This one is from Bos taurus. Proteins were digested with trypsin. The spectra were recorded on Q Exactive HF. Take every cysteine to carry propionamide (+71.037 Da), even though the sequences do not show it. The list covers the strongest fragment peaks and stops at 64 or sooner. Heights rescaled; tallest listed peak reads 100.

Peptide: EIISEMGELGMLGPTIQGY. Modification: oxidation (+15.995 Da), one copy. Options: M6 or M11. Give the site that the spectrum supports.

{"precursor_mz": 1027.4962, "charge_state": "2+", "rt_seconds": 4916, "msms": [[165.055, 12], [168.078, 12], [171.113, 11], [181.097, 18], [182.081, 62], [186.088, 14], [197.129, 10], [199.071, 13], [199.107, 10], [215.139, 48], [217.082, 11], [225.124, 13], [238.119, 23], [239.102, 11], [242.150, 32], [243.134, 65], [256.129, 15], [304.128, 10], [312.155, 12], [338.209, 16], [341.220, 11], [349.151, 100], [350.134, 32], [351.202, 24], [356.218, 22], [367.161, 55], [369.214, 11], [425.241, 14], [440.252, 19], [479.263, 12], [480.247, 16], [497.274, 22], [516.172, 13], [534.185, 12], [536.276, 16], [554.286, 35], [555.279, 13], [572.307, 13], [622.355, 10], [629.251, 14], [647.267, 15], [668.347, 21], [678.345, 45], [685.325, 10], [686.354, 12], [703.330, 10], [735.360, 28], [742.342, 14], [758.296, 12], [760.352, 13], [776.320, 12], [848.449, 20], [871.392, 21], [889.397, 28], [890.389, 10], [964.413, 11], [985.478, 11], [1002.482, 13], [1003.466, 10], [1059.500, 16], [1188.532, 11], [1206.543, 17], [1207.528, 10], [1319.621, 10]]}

EIISEMGELGM[Oxidation]LGPTIQGY, modified at M11. Compatible with b7+ at 760.352, b8+ at 889.397 and b10+ at 1059.500: M11. Not compatible: M6.

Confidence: confident
Peak labels:
mz,ion
349.15,y3-H2O+
243.13,b2+
182.08,y1+
367.16,y3+
215.14,a2+
678.35,y6+
554.29,b5-H2O+
242.15,internal IQ
350.13,y3-NH3+
735.36,y7+
889.40,b8+
238.12,internal GPT-H2O
497.27,internal PTIQG
356.22,b3+
871.39,b8-H2O+
848.45,y8+
440.25,internal PTIQ
181.10,internal PT-H2O
1206.54,b11+
480.25,y4+
1059.50,b10+
338.21,b3-H2O+
256.13,internal GPT
742.34,b7-H2O+
425.24,b4-H2O+
186.09,internal QG
225.12,b2-H2O+
760.35,b7+
1002.48,b9+
199.07,internal SE-H2O
171.11,internal LG
369.21,internal LGPT
217.08,internal SE
1188.53,b11-H2O+
239.10,y2+
1319.62,b12+
685.33,b6-H2O+
703.33,b6+
199.11,internal PT